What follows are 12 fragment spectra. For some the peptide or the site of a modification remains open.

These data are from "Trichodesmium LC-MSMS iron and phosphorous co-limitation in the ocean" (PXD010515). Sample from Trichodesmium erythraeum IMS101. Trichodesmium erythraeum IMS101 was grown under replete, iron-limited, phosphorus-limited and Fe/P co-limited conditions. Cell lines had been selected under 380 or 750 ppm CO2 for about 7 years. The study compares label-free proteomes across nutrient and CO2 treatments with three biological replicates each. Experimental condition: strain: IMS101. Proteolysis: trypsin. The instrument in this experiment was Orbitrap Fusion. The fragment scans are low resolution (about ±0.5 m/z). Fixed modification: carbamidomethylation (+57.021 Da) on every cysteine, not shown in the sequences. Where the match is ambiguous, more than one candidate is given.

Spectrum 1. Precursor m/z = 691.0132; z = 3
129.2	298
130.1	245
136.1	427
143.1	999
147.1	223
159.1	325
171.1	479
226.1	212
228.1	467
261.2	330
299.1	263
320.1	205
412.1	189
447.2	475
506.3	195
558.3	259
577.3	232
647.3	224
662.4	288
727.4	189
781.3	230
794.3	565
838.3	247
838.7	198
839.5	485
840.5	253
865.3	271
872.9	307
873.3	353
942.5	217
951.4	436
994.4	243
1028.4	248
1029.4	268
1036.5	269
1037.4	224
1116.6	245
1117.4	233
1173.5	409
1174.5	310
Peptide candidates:
  AVGVSNEQLHEIFAEWNK | 0.99
Monoisotopic mass: 2070.0171 Da
Matched peaks:
* 143.1 = a2
* 794.3 = y6
* 171.1 = b2
* 447.2 = y3
* 228.1 = b3
* 951.4 = y16^2+
* 1173.5 = y9
* 873.3 = y14^2+
* 261.2 = y2
* 159.1 = imm W
* 1174.5 = y9 iso1
* 1036.5 = y8
* 299.1 = a4
* 558.3 = y4-H2O
* 647.3 = y5
* 1037.4 = y8 iso1
* 147.1 = y1

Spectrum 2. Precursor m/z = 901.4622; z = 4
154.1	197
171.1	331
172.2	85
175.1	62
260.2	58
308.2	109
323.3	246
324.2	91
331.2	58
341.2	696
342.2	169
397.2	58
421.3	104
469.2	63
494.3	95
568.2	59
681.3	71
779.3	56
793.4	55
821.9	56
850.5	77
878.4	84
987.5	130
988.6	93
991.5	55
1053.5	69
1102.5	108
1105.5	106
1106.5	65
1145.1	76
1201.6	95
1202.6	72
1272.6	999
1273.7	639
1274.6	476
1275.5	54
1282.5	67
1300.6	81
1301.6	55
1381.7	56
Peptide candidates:
  NGGADAVLIASNPLSTQDDVAASLVVDHGISVYAIK, carrying a sodium ion in place of a proton (+21.982 Da) at an undetermined site | 0.40
  none of these | 0.60
Matched peaks:
* 154.1 = b2-H2O
* 987.5 = y9
* 1102.5 = y10
* 1105.5 = b12
* 1201.6 = y11
* 494.3 = y4
* 988.6 = y9 iso1
* 1300.6 = y12
* 850.5 = y8
* 1145.1 = y22^2+
* 1202.6 = b13
* 1106.5 = b12 iso1
* 260.2 = y2
* 331.2 = y3
* 397.2 = y7^2+
* 821.9 = y16^2+
* 793.4 = y7
* 1301.6 = y12 iso1
* 991.5 = b11

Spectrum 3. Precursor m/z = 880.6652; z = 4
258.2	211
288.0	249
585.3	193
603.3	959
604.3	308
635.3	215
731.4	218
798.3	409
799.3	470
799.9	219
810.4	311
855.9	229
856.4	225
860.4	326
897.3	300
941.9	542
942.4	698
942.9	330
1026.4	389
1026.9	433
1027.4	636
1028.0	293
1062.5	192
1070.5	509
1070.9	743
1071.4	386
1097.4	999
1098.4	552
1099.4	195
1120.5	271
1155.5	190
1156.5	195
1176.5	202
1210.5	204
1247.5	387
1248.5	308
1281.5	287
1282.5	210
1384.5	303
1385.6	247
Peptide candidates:
  N[Deamidated]GDPSYYVEAIAVSGIGDIAAAHANSDEKPTEEK | 0.95
Monoisotopic mass: 3518.6325 Da
Matched peaks:
* 1097.4 = b10
* 603.3 = y5
* 1070.9 = y21^2+
* 942.4 = y18^2+
* 1027.4 = y20^2+
* 1098.4 = b10 iso1
* 799.3 = y15^2+
* 798.3 = b7
* 1026.4 = b9
* 1247.5 = y11
* 860.4 = y7
* 604.3 = y5 iso1
* 1248.5 = y11 iso1
* 1384.5 = y12
* 897.3 = b8
* 1281.5 = b12
* 1120.5 = y22^2+
* 288.0 = b3
* 1385.6 = y12 iso1
* 855.9 = y16^2+
* 731.4 = y6
* 635.3 = b6
* 258.2 = y2-H2O
* 1282.5 = b12 iso1
* 1210.5 = b11
* 1176.5 = y10
* 585.3 = y5-H2O
* 1062.5 = y9
* 1155.5 = y23^2+

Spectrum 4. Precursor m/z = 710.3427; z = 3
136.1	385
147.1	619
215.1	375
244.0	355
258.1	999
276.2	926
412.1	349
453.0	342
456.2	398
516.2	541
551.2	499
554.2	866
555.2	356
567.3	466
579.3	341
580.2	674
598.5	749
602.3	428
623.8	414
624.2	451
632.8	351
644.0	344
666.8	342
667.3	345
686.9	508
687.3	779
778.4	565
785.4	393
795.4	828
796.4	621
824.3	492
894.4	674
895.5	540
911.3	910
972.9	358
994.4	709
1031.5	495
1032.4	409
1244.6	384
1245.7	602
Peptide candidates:
  APQDQTEISQHVQIYN[Deamidated]EK | 0.98
Monoisotopic mass: 2128.0073 Da
Matched peaks:
* 276.2 = y2
* 554.2 = y4
* 795.4 = y6
* 580.2 = y9^2+
* 894.4 = y7
* 147.1 = y1
* 516.2 = y8^2+
* 686.9 = y17^3+
* 1031.5 = y8
* 623.8 = y10^2+
* 1032.4 = y8 iso1
* 136.1 = imm Y
* 555.2 = y4 iso1
* 412.1 = b4
* 667.3 = y5

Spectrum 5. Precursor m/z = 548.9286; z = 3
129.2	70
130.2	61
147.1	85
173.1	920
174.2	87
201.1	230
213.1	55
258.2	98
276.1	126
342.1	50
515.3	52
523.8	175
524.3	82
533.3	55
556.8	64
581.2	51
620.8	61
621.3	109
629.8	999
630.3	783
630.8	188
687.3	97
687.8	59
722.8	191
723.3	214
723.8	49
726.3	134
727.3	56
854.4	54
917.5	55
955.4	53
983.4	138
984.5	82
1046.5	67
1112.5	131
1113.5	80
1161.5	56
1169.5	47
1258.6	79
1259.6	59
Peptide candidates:
  SLADPDELRDQEEK | 0.99
Monoisotopic mass: 1643.7639 Da
Matched peaks:
* 629.8 = y10^2+
* 173.1 = a2
* 201.1 = b2
* 722.8 = y12^2+
* 523.8 = y8^2+
* 1112.5 = b10
* 276.1 = y2
* 258.2 = y2-H2O or y4-H2O^2+
* 687.3 = y11^2+
* 147.1 = y1
* 1113.5 = b10 iso1
* 1258.6 = y10
* 129.2 = y1-H2O
* 1046.5 = y8
* 556.8 = b10^2+
* 1259.6 = y10 iso1
* 1161.5 = y9
* 917.5 = y7
* 533.3 = y4

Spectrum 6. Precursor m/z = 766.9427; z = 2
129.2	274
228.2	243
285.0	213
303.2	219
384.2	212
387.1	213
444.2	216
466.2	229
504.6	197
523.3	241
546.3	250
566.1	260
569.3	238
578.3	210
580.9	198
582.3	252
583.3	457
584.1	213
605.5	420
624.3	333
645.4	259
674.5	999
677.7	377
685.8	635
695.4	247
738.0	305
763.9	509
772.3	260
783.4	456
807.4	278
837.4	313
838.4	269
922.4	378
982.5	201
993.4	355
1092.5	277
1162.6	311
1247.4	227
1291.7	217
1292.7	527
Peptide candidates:
  KIAAGVAGVAATGYGVK | 0.99
Monoisotopic mass: 1531.8722 Da
Matched peaks:
* 583.3 = a7
* 922.4 = y10
* 993.4 = y11
* 624.3 = y6
* 1092.5 = y12
* 695.4 = y7
* 228.2 = y2-H2O
* 523.3 = y5 or b6-NH3
* 466.2 = y4
* 303.2 = y3
* 1291.7 = y15
* 285.0 = a3 or y3-H2O
* 384.2 = b4
* 982.5 = a12

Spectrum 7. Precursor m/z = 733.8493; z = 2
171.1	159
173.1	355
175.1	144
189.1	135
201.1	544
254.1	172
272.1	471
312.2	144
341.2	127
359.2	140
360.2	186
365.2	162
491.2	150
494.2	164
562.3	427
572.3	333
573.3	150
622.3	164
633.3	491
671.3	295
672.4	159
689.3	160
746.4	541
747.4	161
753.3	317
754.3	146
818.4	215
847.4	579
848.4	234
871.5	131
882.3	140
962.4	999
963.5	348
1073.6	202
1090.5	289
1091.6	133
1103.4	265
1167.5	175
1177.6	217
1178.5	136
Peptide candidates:
  STTSQN[Deamidated]TLAAMANR | 0.98
Monoisotopic mass: 1465.6831 Da
Matched peaks:
* 962.4 = y9
* 847.4 = y8
* 746.4 = y7
* 633.3 = y6
* 562.3 = y5
* 963.5 = y9 iso1
* 1090.5 = y10 or b11-NH3
* 848.4 = y8 iso1
* 1177.6 = y11
* 1073.6 = y10-NH3
* 360.2 = y3
* 747.4 = y7 iso1
* 171.1 = b2-H2O
* 491.2 = y4
* 175.1 = y1
* 359.2 = b4-H2O
* 189.1 = b2

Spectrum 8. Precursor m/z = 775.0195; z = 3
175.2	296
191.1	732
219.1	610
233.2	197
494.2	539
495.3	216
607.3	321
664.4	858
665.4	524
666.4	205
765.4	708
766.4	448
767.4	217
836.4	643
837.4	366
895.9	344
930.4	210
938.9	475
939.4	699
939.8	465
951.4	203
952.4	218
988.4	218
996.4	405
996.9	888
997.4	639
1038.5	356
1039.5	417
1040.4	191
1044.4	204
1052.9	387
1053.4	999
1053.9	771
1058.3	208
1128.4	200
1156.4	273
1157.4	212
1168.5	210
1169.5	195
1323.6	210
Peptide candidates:
  AFLDSSQNDGVESDATGIATFR with a sodium ion in place of a proton (+21.982 Da) (unlocalised) | 0.90
Matched peaks:
* 1053.4 = y20^2+
* 996.9 = y19^2+
* 664.4 = y6
* 191.1 = a2
* 765.4 = y7
* 939.4 = y18^2+
* 836.4 = y8
* 219.1 = b2
* 494.2 = y4
* 766.4 = y7 iso1
* 837.4 = y8 iso1
* 1038.5 = y10
* 607.3 = y5
* 175.2 = y1
* 1156.4 = b11
* 495.3 = y4 iso1
* 1157.4 = b11 iso1
* 1323.6 = y13
* 930.4 = y18-NH3^2+ or y18-H2O^2+
* 1044.4 = y20-NH3^2+ or y20-H2O^2+
* 951.4 = y9
* 1128.4 = a11

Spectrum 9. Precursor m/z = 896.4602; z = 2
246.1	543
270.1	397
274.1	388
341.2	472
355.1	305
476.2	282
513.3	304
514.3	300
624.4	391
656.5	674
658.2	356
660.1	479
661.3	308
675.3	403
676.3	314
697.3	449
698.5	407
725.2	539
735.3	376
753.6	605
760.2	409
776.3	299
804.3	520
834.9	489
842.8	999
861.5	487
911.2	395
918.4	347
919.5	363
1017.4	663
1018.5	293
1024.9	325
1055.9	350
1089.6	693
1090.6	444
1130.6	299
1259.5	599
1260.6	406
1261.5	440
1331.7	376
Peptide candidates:
  IGVVYGNPETTTGGN[Deamidated]ALK | 0.55
  none of these | 0.45
Matched peaks:
* 1089.6 = y11
* 1090.6 = y11 iso1
* 1260.6 = y13
* 270.1 = b3

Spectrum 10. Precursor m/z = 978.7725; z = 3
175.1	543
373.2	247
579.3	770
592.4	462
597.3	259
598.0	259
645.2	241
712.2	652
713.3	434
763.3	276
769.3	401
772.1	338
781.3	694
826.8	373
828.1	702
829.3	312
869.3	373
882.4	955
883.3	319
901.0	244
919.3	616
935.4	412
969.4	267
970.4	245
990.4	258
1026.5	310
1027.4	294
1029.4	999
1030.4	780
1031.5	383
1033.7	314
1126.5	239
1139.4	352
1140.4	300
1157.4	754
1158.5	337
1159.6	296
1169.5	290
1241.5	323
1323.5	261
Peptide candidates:
  RNYYN[Deamidated]GVTGVDTFGTMQFTSDFQER | 0.95
Monoisotopic mass: 2933.2926 Da
Matched peaks:
* 1029.4 = y8
* 882.4 = y7
* 1030.4 = y8 iso1
* 579.3 = y4
* 1157.4 = y9
* 781.3 = y6
* 712.2 = b5
* 175.1 = y1
* 769.3 = b6
* 1158.5 = y9 iso1
* 883.3 = y7 iso1
* 1033.7 = y18^2+
* 1026.5 = b9
* 1169.5 = y21^2+ or b21-H2O^2+
* 763.3 = y6-H2O
* 969.4 = b8
* 1323.5 = b12-H2O or y23-H2O^2+
* 597.3 = b4
* 645.2 = y10^2+

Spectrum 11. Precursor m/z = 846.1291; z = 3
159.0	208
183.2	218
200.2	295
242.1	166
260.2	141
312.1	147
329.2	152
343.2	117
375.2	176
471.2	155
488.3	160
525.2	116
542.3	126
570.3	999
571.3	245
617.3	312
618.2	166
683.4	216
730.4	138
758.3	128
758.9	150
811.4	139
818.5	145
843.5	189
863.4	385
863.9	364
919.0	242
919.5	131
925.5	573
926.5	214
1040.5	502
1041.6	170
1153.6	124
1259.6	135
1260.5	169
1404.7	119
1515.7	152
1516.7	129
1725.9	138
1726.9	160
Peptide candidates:
  AQEAGILQPISSSTLNN[Deamidated]KIPANLR | 0.30
  AQEAGILQPISSSTLN[Deamidated]NKIPANLR | 0.25
  AQEAGILQPISSSTLNNKIPAN[Deamidated]LR | 0.20
  AQEAGILQPISSSTLNNKIPANLR[Deamidated] | 0.05
  none of these | 0.20
Same sequence; the site is what is uncertain.
Matched peaks for the leading candidate:
* 570.3 = y5 or b6
* 1040.5 = y9
* 863.4 = y16^2+ or b17^2+
* 200.2 = b2
* 683.4 = y6 or b7
* 926.5 = y8
* 1041.6 = y9 iso1
* 329.2 = b3
* 1515.7 = y14
* 758.9 = y14^2+
* 312.1 = b3-NH3
* 811.4 = b8 or y7
* 1725.9 = y16 or b17
* 1516.7 = y14 iso1
* 542.3 = a6
* 1153.6 = y10

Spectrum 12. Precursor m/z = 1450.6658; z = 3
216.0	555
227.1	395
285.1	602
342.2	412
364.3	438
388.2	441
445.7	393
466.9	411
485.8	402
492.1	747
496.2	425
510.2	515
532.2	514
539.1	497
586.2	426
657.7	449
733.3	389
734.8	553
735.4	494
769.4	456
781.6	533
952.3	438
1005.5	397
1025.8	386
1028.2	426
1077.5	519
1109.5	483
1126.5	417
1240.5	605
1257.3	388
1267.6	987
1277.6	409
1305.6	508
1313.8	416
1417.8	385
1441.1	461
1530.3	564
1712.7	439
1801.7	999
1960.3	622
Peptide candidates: unidentified